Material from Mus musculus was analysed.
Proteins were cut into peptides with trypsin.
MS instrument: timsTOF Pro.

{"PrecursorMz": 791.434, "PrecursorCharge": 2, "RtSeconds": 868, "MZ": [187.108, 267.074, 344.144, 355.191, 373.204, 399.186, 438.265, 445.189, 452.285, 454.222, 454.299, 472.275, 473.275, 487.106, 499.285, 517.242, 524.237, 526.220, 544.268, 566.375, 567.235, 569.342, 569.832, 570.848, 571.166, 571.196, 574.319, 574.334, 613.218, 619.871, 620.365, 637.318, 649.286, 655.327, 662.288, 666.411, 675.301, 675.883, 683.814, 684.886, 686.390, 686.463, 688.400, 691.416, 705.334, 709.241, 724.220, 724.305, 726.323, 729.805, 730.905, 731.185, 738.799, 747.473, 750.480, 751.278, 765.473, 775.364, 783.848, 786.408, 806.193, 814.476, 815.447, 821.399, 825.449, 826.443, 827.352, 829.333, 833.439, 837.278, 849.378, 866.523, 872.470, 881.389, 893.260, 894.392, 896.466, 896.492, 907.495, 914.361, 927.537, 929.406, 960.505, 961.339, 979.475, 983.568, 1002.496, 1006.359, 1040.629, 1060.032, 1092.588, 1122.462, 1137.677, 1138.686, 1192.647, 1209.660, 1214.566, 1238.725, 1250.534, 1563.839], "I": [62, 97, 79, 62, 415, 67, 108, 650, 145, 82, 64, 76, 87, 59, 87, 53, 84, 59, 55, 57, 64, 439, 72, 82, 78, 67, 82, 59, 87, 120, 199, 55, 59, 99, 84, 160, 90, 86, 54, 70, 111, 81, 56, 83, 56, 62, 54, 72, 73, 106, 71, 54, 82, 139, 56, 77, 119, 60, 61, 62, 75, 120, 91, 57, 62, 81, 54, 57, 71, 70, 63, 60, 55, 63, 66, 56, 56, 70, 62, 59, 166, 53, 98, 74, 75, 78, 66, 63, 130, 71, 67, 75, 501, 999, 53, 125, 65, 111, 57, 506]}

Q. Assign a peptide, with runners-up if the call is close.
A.
1. DVETPLLQITVPEK, 0.99

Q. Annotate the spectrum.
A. y3 +PEK (373.204) | y4 +V (472.275) | y6 +IT (686.390) | y7 +Q (814.476) | y8 +L (927.537) | y9 +L (1040.629) | y10 +P (1137.677) | y10 2+ (569.342) | y11 +T (1238.725) | y11 2+ (619.871) | b3 +DVE (344.144) | b4 +T (445.189) | b6 +PL (655.327) | b8 +LQ (896.466) | b11 +ITV (1209.660) | y3-H2O (355.191) | y12-NH3 2+ (675.883) | b5-H2O (524.237) | b6-H2O (637.318) | b10-H2O (1092.588) | b11-NH3 (1192.647) | a2 (187.108) | internal PLLQ (452.285) | internal PLLQIT (666.411)